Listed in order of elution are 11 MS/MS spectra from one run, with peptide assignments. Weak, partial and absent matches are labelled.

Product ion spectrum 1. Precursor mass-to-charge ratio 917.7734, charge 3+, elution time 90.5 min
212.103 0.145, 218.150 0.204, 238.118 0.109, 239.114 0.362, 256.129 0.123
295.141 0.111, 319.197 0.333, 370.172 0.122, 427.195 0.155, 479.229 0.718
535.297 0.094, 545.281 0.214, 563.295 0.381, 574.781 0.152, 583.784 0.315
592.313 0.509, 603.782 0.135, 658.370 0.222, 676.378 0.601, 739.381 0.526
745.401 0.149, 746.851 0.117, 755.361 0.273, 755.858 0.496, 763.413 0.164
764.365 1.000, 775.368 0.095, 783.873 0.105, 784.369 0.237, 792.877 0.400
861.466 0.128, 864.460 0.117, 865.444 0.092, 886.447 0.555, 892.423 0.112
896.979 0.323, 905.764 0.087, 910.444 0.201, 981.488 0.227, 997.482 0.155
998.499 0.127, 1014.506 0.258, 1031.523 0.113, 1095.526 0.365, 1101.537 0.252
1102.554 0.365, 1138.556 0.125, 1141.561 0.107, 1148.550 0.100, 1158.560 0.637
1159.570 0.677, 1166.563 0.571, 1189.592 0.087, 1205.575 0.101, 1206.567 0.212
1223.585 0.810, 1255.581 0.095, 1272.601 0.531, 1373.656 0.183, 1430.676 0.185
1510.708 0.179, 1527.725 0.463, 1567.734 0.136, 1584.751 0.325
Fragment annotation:
212.10,internal GPG
218.15,y2
238.12,internal TGP-H2O
239.11,b2
256.13,internal TGP
319.20,y3
370.17,internal PGTN
427.20,internal PGTNG
479.23,y4
535.30,a6
545.28,b6-H2O
563.30,b6
574.78,b12-H2O^2
583.78,b12^2
592.31,y5
603.78,b13-NH3^2
658.37,b7-H2O
676.38,b7
739.38,y6
745.40,b8-H2O
755.36,y14-H2O^2
755.86,y14-NH3^2
763.41,b8
764.37,y14^2
783.87,y15-H2O^2
784.37,y15-NH3^2
792.88,y15^2
886.45,y7
910.44,b9
981.49,b10
997.48,y8-NH3
1014.51,y8
1031.52,b11-CH4SO
1095.53,b11
1101.54,y9
1148.55,b12-H2O
1158.56,y10
1159.57,y10 13C
1166.56,b12
1205.58,b13-H2O
1206.57,b13-NH3
1223.59,b13
1255.58,y11-NH3
1272.60,y11
1373.66,y12
1430.68,y13
1510.71,y14-NH3
1527.73,y14
1567.73,y15-NH3
1584.75,y15
Proposed sequence: HTGPGILSM(+15.99)ANAGPGTNGSQFFLC(+57.02)TAK with an M+1 precursor, 99%
From protein: Peptidyl-prolyl cis-trans isomerase (NEMVEDRAFT_v1g237586, A7SXN2) | Measured neutral mass: 2750.298 Da (M+1 peak)

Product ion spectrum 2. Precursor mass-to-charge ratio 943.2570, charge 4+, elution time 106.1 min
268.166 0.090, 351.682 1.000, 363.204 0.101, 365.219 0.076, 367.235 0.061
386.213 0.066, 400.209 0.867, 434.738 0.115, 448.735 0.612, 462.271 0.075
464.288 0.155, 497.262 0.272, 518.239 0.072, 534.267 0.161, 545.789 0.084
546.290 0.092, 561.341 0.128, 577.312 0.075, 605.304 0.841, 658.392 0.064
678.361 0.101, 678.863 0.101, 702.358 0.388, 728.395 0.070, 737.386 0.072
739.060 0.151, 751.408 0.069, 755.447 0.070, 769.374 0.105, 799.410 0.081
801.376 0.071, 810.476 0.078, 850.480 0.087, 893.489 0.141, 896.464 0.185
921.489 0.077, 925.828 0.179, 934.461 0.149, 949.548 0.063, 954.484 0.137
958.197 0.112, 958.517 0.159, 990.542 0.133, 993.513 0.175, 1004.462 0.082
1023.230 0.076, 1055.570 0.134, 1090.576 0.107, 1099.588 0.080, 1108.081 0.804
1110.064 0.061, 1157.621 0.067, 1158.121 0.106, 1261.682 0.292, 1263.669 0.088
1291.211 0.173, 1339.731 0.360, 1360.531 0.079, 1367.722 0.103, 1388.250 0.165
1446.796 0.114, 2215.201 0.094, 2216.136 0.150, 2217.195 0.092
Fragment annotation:
268.17,internal PAV
363.20,internal APPP
365.22,internal PPAV
367.24,internal PAVV
462.27,internal PPPAV
464.29,internal PPAVV
534.27,b7
561.34,internal PPPAVV
577.31,a8
605.30,b8
702.36,b9
737.39,y6
739.06,y22^3
799.41,b10
850.48,y7
893.49,y27^3
896.46,b11
925.83,y28^3
958.20,y29^3
958.52,y19-H2O^2
990.54,y30^3
993.51,b12
1090.58,b13
1099.59,y22-NH3^2
1108.08,y22^2
1157.62,y23^2
1158.12,y23^2 13C
1261.68,y12
1291.21,y26^2
1339.73,y27^2
1388.25,y28^2
1446.80,y14
Proposed sequence: PAPGGPGAPPPPPPPAVVPPSAVTTDGKPATAALFSEINK with an M+2 precursor, 60% or APPGGPGAPPPPPPPAVVPPSAVTTDGKPATAALFSEINK with an M+2 precursor, 15%
Measured neutral mass: 3768.999 Da (M+2 peak)

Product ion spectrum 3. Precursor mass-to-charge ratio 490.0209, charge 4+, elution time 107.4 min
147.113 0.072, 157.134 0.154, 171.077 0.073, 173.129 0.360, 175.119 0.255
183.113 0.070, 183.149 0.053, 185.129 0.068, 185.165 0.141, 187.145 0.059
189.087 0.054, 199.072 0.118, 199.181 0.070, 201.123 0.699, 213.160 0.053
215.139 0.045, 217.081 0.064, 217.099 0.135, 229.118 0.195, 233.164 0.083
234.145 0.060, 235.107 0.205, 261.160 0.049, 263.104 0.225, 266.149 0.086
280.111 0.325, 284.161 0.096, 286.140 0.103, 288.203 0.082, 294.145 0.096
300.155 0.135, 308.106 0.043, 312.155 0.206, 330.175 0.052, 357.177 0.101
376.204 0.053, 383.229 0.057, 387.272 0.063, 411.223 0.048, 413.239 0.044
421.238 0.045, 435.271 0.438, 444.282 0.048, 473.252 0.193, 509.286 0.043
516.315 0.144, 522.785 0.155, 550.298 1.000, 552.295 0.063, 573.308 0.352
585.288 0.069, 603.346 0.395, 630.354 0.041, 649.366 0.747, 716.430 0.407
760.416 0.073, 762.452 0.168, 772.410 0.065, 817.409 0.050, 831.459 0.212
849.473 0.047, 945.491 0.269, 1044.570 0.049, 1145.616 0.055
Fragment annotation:
147.11,y1
201.12,a2
229.12,b2
234.15,y2
286.14,internal LGD
300.16,b3
357.18,internal ALGD
413.24,b4
444.28,y4
473.25,y8^2
522.79,y9^2
573.31,y10^2
585.29,b6
760.42,y6
772.41,y14^2
945.49,y8
1044.57,y9
1145.62,y10
Proposed sequence: DIALGDLITVGQC(+57.02)RPLSK with an M+1 precursor, 99%
From protein: Small ribosomal subunit protein uS17 (NEMVEDRAFT_v1g239074, A7RL80) | Measured neutral mass: 1956.054 Da (M+1 peak)

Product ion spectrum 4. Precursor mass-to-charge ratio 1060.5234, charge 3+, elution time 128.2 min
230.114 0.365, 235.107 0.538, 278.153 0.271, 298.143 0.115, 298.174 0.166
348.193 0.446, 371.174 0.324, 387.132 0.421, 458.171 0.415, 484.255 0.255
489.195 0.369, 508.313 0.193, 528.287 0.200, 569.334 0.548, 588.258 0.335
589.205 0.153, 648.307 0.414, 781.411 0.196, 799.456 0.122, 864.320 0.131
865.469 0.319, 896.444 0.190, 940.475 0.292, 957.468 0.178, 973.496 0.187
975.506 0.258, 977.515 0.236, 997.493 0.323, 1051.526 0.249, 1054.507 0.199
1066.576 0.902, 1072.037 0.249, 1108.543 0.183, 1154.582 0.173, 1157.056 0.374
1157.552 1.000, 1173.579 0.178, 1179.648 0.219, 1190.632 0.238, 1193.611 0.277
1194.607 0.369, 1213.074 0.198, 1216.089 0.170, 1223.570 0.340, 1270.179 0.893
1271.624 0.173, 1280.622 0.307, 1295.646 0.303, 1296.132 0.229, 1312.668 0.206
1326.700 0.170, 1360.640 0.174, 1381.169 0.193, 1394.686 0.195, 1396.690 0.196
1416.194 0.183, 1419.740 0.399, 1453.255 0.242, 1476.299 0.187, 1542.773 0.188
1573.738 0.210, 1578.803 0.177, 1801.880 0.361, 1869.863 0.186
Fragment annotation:
235.11,b2
348.19,b3
508.31,y4
865.47,y7
1051.53,y18^2
1054.51,precursor-NH3^3
1157.06,y20-NH3^2
1157.55,b21^2
1216.09,y21^2
1271.62,b23^2
1280.62,y22^2
1295.65,y11-NH3
1312.67,y11
1360.64,b13-NH3
1416.19,y25^2
1801.88,y15
Proposed sequence: AYLASLETLDN(+0.98)GKPYNDSFNVDLEFTIK with an M+1 precursor, 85%
From protein: Aldehyde dehydrogenase domain-containing protein (NEMVEDRAFT_v1g179476, A7RLS5) | Measured neutral mass: 3178.548 Da (M+1 peak)

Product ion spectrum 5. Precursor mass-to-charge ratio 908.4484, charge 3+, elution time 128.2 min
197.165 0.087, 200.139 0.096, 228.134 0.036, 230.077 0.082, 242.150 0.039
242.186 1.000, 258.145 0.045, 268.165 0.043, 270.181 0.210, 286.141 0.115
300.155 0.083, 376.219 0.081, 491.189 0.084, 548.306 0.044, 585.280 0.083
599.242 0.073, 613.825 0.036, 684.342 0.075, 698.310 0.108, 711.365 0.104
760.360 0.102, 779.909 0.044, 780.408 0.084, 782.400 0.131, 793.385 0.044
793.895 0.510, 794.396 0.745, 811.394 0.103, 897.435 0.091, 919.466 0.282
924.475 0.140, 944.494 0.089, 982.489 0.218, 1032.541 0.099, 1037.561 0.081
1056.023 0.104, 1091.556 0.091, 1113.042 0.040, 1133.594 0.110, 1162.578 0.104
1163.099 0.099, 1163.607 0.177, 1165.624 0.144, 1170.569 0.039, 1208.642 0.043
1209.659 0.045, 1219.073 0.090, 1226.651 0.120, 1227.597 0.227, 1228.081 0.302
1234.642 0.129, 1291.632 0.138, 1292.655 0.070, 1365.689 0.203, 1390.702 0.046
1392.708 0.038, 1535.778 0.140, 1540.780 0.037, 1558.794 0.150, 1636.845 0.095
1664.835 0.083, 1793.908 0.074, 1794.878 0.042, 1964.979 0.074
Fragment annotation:
200.14,internal IN-CO
228.13,internal IN
230.08,internal ND
242.19,a2
258.15,y2-NH3
270.18,b2
300.16,internal GLE
376.22,y3
491.19,internal NDNF
548.31,y5
711.37,y6
760.36,b6
782.40,y7
897.44,y16^2
919.47,y8
982.49,y18^2
1032.54,y9
1056.02,y19^2
1113.04,y20^2
1133.59,y10
1170.57,y21^2
1219.07,y22-NH3^2
1227.60,y22^2
1234.64,y11
1365.69,y12
1535.78,y14
1664.84,y15
1793.91,y16
Proposed sequence: (+57.02)-VINDNFGLEEGLMTTIHAYTATQK, 65%
Measured neutral mass: 2722.323 Da

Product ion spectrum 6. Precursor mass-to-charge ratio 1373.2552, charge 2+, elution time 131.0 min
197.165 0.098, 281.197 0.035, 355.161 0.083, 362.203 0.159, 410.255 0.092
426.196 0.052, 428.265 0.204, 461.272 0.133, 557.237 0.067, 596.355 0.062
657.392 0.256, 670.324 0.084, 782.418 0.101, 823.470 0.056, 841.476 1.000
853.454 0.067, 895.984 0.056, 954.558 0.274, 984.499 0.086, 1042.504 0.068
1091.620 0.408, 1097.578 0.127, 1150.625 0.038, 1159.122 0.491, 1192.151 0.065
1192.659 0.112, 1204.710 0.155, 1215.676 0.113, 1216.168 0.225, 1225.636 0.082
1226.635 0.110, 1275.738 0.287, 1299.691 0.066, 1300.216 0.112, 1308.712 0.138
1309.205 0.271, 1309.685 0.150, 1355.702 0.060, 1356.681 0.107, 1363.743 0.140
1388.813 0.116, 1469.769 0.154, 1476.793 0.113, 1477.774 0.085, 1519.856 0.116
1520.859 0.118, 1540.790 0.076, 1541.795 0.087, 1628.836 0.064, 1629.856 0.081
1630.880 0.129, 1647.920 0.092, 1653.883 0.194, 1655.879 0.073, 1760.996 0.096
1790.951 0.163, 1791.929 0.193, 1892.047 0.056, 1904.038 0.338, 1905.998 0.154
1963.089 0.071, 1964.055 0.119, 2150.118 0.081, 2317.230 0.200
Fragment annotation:
355.16,internal PAGE
362.20,y3
410.26,b3-H2O
426.20,internal PAGEA
428.27,b3
461.27,y4
557.24,internal PAGEAM
596.36,b5
657.39,y6
670.32,b12-NH3^2
782.42,b7
823.47,y8-H2O
841.48,y8
853.45,b8
895.98,b16^2
954.56,y9
984.50,b9
1091.62,y10
1097.58,b10
1159.12,y22^2
1192.15,b22^2
1192.66,b22^2 13C
1204.71,y11
1215.68,y23^2
1216.17,y23^2 13C
1225.64,b11
1226.64,b11 13C
1275.74,y12
1299.69,b24^2
1308.71,y24^2
1309.21,y24^2 13C
1356.68,b12
1363.74,precursor-H2O^2
1388.81,y13
1469.77,b13
1519.86,y14
1520.86,y14 13C
1540.79,b14
1541.80,b14 13C
1630.88,y15-NH3
1647.92,y15
1653.88,b15
1761.00,y16
1790.95,b16
1892.05,y17
1904.04,b17
1963.09,y18
2317.23,y22
Proposed sequence: KWLPAGEAMLQMIAIHLPSPVVSQK with an M+1 precursor, 99%
From protein: Tr-type G domain-containing protein (NEMVEDRAFT_v1g162182, A7RSB9) | Measured neutral mass: 2744.496 Da (M+1 peak)

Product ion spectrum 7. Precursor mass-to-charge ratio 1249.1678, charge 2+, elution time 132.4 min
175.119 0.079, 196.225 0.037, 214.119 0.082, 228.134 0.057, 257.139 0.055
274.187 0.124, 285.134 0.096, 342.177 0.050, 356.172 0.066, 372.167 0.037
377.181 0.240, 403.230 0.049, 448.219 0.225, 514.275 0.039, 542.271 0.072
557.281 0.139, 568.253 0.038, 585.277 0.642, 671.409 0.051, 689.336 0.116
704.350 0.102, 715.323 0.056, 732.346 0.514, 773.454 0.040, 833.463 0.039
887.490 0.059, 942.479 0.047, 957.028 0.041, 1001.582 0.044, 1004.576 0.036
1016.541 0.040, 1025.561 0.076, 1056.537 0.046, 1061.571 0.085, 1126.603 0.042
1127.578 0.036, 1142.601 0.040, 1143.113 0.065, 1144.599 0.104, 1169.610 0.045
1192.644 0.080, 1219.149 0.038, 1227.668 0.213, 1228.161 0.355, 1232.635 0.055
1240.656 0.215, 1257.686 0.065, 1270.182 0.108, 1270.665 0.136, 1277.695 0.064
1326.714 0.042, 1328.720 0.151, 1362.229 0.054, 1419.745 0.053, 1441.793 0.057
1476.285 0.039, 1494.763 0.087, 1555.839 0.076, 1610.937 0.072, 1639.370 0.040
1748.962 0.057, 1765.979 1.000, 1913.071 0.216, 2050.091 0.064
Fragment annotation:
175.12,y1
214.12,b2
228.13,internal IN
257.14,internal HF-CO
274.19,y2
285.13,internal HF
356.17,internal AHF
372.17,internal YAH
377.18,b3
403.23,y3
448.22,b4
557.28,a5
585.28,b5
704.35,a6
732.35,b6
773.45,y7
887.49,y8
942.48,b8
957.03,y17^2
1016.54,y9
1025.56,y18^2
1056.54,b9
1126.60,y10-H2O
1127.58,y10-NH3
1142.60,y20^2
1144.60,y10
1169.61,b10
1240.66,b11
1257.69,y11
1328.72,y12
1441.79,y13
1555.84,y14
1748.96,y16-NH3
1765.98,y16
1913.07,y17
2050.09,y18
Proposed sequence: (+43.01)-AVYAHFPINIAIQENGTLVEVR, 85%
From protein: Large ribosomal subunit protein uL6 (NEMVEDRAFT_v1g242566, A7S3C2) | Measured neutral mass: 2496.321 Da

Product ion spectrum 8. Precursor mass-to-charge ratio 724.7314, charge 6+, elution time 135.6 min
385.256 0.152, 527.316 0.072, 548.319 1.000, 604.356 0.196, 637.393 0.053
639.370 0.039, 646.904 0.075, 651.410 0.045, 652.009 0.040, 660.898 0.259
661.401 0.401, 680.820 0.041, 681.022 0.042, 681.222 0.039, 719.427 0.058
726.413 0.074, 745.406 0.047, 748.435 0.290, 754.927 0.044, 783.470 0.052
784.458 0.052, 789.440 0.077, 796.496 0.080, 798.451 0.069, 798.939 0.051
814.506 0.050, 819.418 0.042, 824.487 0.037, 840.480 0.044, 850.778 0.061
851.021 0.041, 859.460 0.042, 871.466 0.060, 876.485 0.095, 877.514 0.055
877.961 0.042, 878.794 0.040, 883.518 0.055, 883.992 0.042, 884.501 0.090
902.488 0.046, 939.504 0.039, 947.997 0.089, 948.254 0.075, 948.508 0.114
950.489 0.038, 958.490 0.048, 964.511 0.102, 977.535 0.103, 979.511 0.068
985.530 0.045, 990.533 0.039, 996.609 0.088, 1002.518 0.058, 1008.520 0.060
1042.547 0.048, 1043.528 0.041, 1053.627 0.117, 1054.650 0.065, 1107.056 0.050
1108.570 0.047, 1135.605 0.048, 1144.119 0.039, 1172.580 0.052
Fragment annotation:
385.26,y3
527.32,b10^2
548.32,y4
604.36,b12^2
637.39,b6-H2O
639.37,internal PLSVEL
660.90,b13^2
661.40,y5
726.41,b14^2
748.44,y6
754.93,b15^2
789.44,b16-H2O^2
798.45,b16^2
859.46,y7-NH3
876.49,y7
878.79,y22^3
883.52,b8
950.49,y16-H2O^2
964.51,y25^3
977.54,y8
996.61,b9
1053.63,b10
1108.57,y9
Proposed sequence: TKKPLSVELGPGIMGSIFDGIQRPLKDINEMTQSIYIPR with an M+1 precursor, 85%
From protein: H(+)-transporting two-sector ATPase (NEMVEDRAFT_v1g246966, A7SRN1) | Measured neutral mass: 4342.345 Da (M+1 peak)

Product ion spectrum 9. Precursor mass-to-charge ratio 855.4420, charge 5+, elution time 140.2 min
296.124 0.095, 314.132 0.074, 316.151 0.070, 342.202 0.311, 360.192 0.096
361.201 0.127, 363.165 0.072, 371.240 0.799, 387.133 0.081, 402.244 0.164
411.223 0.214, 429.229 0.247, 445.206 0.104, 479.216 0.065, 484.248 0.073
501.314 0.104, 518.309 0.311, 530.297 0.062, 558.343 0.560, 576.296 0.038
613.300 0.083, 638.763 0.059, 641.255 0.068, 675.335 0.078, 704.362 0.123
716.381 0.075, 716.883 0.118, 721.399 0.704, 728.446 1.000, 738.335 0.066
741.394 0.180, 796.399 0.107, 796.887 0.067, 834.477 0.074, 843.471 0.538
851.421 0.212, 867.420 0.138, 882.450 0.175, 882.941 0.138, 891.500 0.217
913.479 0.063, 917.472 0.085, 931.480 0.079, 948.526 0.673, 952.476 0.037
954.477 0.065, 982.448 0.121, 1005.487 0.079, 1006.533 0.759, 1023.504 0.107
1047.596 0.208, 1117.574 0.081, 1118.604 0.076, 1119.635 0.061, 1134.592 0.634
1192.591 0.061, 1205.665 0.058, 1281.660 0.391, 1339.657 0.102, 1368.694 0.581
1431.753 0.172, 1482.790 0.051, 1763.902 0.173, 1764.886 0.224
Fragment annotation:
296.12,internal PES-H2O
314.13,internal PES
316.15,internal SVE
342.20,internal VEI
360.19,internal PVY
361.20,y6^2
387.13,internal C(+57.02)PE
402.24,y3
479.22,internal YSVE
501.31,y4
558.34,y5
576.30,b10^2
613.30,internal PC(+57.02)LLE
675.34,internal PVYSVE
704.36,y6-NH3
716.38,y14^2
716.88,y14^2 13C
721.40,y6
738.34,b6
796.40,y15^2
834.48,y7
851.42,b7
882.45,b15^2
891.50,y8
948.53,y9
952.48,b8
1005.49,b9-H2O
1023.50,b9
1047.60,y10
1205.67,y12
1431.75,y14
1763.90,b15
Proposed sequence: VLYAC(+57.02)MLTAKPC(+57.02)LLEPVYSVEIQC(+57.02)PESAVGGIYGVLNR with an M+3 precursor, 85%
From protein: Tr-type G domain-containing protein (NEMVEDRAFT_v1g162182, A7RSB9) | Measured neutral mass: 4272.174 Da (M+3 peak)

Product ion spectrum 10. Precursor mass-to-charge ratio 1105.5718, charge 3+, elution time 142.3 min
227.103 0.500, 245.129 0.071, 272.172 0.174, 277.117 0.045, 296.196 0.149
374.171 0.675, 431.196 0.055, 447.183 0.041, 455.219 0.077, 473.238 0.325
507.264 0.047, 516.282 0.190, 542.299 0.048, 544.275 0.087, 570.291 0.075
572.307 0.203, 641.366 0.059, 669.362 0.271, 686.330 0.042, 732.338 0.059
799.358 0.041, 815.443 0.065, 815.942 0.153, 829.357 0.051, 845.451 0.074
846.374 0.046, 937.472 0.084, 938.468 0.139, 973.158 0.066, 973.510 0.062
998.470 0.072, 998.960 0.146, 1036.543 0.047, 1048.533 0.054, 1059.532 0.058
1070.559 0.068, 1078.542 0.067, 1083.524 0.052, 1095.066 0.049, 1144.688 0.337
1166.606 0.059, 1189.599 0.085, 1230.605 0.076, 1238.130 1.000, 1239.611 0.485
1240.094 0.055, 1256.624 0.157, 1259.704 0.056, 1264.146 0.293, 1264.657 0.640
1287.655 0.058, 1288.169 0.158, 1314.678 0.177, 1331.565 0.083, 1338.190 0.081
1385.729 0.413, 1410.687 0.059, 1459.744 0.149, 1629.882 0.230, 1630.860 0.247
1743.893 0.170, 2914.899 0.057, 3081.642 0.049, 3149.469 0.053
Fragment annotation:
296.20,internal PVV
374.17,internal PEF
447.18,internal PGYE
473.24,internal EFPV
516.28,a5
544.28,b5
570.29,internal PEFPV
669.36,internal PEFPVV
732.34,internal PGYEWV
815.44,y14^2
815.94,y14^2 13C
1048.53,y27^3
1070.56,y18-H2O^2
1144.69,y10
1189.60,y20^2
1238.13,y21^2
1259.70,y11
1287.66,y22^2
1338.19,b24-H2O^2
1385.73,y24^2
1629.88,y14
1743.89,y15
Proposed sequence: GIPEFPVVPGYEWVNPC(+57.02)LDPNKLAYIGLR with an M+1 precursor, 90%
From protein: Arginase (NEMVEDRAFT_v1g241846, A7RZV8) | Measured neutral mass: 3313.694 Da (M+1 peak)

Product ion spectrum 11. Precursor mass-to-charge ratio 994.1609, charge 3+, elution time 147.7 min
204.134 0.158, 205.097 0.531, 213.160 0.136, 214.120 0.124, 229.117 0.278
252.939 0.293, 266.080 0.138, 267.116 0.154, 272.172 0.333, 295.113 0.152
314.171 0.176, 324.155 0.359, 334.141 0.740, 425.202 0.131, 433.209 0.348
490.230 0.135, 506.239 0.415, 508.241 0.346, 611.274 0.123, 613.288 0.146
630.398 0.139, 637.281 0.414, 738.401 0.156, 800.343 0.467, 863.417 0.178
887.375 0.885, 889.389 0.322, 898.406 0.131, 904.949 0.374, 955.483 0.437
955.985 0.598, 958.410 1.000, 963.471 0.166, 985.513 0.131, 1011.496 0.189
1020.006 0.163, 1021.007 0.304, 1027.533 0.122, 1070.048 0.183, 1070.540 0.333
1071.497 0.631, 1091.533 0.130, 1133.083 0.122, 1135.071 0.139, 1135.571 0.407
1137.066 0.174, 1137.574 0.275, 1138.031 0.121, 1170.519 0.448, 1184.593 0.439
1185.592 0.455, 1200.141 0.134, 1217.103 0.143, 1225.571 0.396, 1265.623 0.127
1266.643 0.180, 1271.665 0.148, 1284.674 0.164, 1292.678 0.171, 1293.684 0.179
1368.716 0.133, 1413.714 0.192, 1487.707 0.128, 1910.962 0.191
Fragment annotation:
204.13,y2
205.10,b2
334.14,b3
433.21,b4
611.27,y5
955.48,y16^2
955.99,y16^2 13C
963.47,y8-NH3
1011.50,y17-NH3^2
1020.01,y17^2
1091.53,y9-NH3
1135.07,y19^2
1135.57,y19^2 13C
1292.68,y11
1293.68,y11 13C
Proposed sequence: GFEVLYMVEPIDEYAIQQLKEYDGK with an M+3 precursor, 90%
Measured neutral mass: 2979.461 Da (M+3 peak)

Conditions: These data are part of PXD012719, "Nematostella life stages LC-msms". The biological source of the sample is Nematostella vectensis. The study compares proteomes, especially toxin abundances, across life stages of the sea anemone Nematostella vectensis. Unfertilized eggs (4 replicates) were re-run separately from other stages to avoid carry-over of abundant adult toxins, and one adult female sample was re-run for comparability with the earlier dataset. The digestion used trypsin. Fragmentation was carried out by HCD, with Q Exactive as the instrument.